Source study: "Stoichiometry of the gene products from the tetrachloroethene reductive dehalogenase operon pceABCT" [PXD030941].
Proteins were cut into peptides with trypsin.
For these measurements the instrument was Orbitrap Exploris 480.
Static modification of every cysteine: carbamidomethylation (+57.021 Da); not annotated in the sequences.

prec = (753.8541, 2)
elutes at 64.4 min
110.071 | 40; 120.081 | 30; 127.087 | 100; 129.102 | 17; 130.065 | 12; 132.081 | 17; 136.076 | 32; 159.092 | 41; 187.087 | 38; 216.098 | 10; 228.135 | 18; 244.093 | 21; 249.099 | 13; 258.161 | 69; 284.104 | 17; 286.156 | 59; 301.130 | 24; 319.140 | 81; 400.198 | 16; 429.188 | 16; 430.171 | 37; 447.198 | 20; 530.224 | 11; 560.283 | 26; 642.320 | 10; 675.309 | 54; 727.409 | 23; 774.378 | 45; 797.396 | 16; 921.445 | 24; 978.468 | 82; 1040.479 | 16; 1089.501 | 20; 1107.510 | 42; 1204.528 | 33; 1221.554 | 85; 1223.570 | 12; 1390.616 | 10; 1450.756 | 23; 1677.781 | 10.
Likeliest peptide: VWNEGFVDIQHY
Confidence: 0.99
Molecular formula: C71H95N17O20 | Calculated mass: 1505.6939 Da | Precursor mass error: -0.2 ppm | Bonds covered: 9 of 11 | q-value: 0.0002
Matched peaks:
110.071 | 40 = immonium H; 120.081 | 30 = immonium F; 127.087 | 100 = n/a; 129.102 | 17 = n/a; 130.065 | 12 = n/a; 132.081 | 17 = n/a; 136.076 | 32 = immonium Y; 159.092 | 41 = immonium W; 187.087 | 38 = n/a; 216.098 | 10 = int(NE-CO); 228.135 | 18 = n/a; 244.093 | 21 = int(NE); 249.099 | 13 = n/a; 258.161 | 69 = a(2); 284.104 | 17 = n/a; 286.156 | 59 = b(2); 301.130 | 24 = y(2)-H2O; 319.140 | 81 = y(2); 400.198 | 16 = b(3); 429.188 | 16 = y(3)-H2O; 430.171 | 37 = y(3)-NH3; 447.198 | 20 = y(3); 530.224 | 11 = n/a; 560.283 | 26 = y(4); 642.320 | 10 = n/a; 675.309 | 54 = y(5); 727.409 | 23 = n/a; 774.378 | 45 = y(6); 797.396 | 16 = n/a; 921.445 | 24 = y(7); 978.468 | 82 = y(8); 1040.479 | 16 = n/a; 1089.501 | 20 = y(9)-H2O; 1107.510 | 42 = y(9); 1204.528 | 33 = y(10)-NH3; 1221.554 | 85 = y(10); 1223.570 | 12 = n/a; 1390.616 | 10 = y(11)-NH3; 1450.756 | 23 = n/a; 1677.781 | 10 = n/a.